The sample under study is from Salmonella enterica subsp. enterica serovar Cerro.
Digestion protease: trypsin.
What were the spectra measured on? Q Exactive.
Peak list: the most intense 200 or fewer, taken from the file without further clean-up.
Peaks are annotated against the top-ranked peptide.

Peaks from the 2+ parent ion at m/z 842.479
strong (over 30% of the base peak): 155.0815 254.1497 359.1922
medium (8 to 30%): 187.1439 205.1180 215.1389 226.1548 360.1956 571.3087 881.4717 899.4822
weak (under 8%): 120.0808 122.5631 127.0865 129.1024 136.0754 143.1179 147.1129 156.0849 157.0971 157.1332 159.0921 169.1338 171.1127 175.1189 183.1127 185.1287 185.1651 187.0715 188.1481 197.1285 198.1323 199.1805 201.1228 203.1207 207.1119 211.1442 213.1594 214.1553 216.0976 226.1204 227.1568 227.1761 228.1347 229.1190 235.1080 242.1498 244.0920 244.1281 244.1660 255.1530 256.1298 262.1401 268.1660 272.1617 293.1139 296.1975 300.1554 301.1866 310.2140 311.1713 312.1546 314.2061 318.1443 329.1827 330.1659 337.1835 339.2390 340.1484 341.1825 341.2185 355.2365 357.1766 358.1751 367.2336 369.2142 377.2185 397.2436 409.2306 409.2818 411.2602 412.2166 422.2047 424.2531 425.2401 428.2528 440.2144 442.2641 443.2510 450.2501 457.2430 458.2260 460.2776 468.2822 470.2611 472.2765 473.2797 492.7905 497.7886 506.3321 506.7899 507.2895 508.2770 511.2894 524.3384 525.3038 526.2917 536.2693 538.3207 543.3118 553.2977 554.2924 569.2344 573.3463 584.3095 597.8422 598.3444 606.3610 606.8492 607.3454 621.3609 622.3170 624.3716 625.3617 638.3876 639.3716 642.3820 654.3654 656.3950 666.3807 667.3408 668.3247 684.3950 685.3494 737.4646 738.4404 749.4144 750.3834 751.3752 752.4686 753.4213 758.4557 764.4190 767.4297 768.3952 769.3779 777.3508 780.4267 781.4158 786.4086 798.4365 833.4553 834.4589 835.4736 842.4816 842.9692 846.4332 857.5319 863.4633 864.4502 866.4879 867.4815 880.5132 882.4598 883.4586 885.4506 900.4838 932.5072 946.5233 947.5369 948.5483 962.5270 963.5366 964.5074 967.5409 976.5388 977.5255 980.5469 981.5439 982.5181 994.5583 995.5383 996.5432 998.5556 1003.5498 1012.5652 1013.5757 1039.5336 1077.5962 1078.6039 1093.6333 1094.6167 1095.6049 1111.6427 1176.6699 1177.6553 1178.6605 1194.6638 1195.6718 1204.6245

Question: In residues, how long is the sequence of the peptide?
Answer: 16 amino acid residues.

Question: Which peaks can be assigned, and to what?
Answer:
205.12 → y2 +VS
262.14 → y3 +G
359.19 → y4 +P
472.28 → y5 +L
215.14 → b2 +LT
443.25 → b4 +LD
571.31 → b5 +Q
684.40 → b6 +I
798.44 → b7 +N
899.48 → b8 +T
1012.57 → b9 +L
1111.64 → b10 +V
244.13 → y3-H2O
341.18 → y4-H2O
197.13 → b2-H2O
310.21 → b3-H2O
425.24 → b4-H2O
553.30 → b5-H2O
666.38 → b6-H2O
780.43 → b7-H2O
781.42 → b7-NH3
881.47 → b8-H2O
882.46 → b8-NH3
994.56 → b9-H2O
995.54 → b9-NH3
1093.63 → b10-H2O
1094.62 → b10-NH3
1194.66 → b11-H2O
187.14 → a2
543.31 → a5
656.40 → a6
842.48 → prec 2+
127.09 → internal PG-CO
129.10 → internal GV-CO
155.08 → internal PG
157.10 → internal GV
183.11 → internal VT-H2O
185.17 → internal LV-CO
201.12 → internal VT
211.14 → internal LP
213.16 → internal LV
214.16 → internal QI-CO
216.10 → internal NT
228.13 → internal IN
229.12 → internal LD
242.15 → internal QI
244.09 → internal DQ
254.15 → internal PGV
268.17 → internal LPG
296.20 → internal TLV-H2O
311.17 → internal INT-H2O
312.15 → internal TLD-H2O
314.21 → internal TLV
329.18 → internal INT
330.17 → internal TLD
357.18 → internal LDQ
367.23 → internal LPGV
369.21 → internal TLPG
411.26 → internal VTLP
428.25 → internal NTLV
442.26 → internal INTL
457.24 → internal QINT
458.23 → internal TLDQ
470.26 → internal LDQI
156.08 → internal PG isotope
188.15 → a2 isotope
198.13 → b2-H2O isotope
255.15 → internal PGV isotope
360.20 → y4 isotope
473.28 → y5 isotope
883.46 → b8-NH3 isotope
900.48 → b8 isotope
996.54 → b9-NH3 isotope
1013.58 → b9 isotope
1195.67 → b11-H2O isotope

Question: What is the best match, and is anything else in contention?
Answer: LTLDQINTLVTLPGVS
Confidence in the match: 0.99
Also possible: none found

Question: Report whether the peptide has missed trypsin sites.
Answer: No.